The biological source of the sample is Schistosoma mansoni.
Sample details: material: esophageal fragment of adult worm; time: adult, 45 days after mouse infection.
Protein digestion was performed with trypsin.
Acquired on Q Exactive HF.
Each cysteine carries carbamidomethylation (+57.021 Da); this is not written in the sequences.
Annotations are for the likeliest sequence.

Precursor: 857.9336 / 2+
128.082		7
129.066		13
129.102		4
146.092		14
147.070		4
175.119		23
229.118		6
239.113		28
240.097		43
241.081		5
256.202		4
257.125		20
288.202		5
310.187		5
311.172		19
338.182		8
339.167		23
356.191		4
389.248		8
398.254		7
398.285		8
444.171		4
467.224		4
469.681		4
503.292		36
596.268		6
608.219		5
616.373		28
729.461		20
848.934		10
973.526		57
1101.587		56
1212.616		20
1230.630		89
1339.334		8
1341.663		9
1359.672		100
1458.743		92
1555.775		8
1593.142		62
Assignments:
m/z 175.119: y1 +R
m/z 288.202: y2 +L
m/z 389.248: y3 +T
m/z 503.292: y4 +N
m/z 616.373: y5 +I
m/z 729.461: y6 +I
m/z 973.526: y8 +DE
m/z 1101.587: y9 +Q
m/z 1230.630: y10 +E
m/z 1359.672: y11 +E
m/z 1458.743: y12 +V
m/z 257.125: b2 +QQ
m/z 356.191: b3 +V
m/z 1212.616: y10-H2O
m/z 1341.663: y11-H2O
m/z 239.113: b2-H2O
m/z 240.097: b2-NH3
m/z 338.182: b3-H2O
m/z 339.167: b3-NH3
m/z 467.224: b4-H2O
m/z 596.268: b5-H2O
m/z 848.934: precursor-H2O^2+
m/z 229.118: internal VE
Interpretation: QQVEEQDEIINTLR, probability 0.99
Modifications: none
Chemical formula: C71H119N21O28
Precursor error: -0.4 ppm
Cleavages seen: 11 of 13
Protein's organism: Schistosoma mansoni
Order not shown by the fragments: D7-E8